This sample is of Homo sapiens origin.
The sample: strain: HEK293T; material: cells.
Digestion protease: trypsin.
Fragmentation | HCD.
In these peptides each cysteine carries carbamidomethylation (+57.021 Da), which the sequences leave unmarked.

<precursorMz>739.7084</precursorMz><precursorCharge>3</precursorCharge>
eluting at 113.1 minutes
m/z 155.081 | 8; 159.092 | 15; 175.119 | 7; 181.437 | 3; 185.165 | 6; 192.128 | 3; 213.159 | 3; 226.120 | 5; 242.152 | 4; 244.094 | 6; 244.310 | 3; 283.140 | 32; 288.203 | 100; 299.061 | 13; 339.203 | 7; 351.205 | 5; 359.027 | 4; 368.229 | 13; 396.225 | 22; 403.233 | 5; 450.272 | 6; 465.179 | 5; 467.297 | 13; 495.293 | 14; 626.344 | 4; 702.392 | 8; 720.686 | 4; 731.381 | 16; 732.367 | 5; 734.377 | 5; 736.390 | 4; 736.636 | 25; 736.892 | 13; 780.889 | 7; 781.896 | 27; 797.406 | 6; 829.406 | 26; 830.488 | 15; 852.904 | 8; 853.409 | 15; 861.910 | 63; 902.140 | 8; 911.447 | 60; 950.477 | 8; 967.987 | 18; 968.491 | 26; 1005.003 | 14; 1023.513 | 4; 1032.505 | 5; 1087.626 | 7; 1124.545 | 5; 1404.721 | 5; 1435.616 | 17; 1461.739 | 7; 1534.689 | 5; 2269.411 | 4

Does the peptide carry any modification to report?
The answer is no.

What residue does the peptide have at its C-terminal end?
R, that is, arginine.

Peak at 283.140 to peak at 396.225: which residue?
The residue mass of leucine or isoleucine (L/I) is 113.084, which matches the gap of 113.085.

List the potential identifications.
GPQLVCTGSDDGTVKLWDIR (0.99)

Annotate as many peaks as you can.
y1 (175.119), y2 (288.203), y3 (403.233), y5 (702.392), y6 (830.488), y9 (1087.626), y12 (1404.721), y13 (1461.739), y14++ (781.896), y15++ (861.910), y16++ (911.447), y17++ (967.987), b2 (155.081), b3 (283.140), b4 (396.225), b5 (495.293), y15-H2O++ (852.904), a4 (368.229), a5 (467.297), internal LV-CO (185.165), internal LV (213.159), internal PQ (226.120), internal QL (242.152), internal PQL (339.203), Imm-W (159.092), y15-H2O++ isotope (853.409), y17++ isotope (968.491)

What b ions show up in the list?
b2, b3, b4 and b5.

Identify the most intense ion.
The ion at m/z 288.203 is y2, corresponding to the last 2 residues (IR), charge 1+.

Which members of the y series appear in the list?
y1, y2, y3, y5, y6, y9, y12, y13, y14, y15, y16 and y17.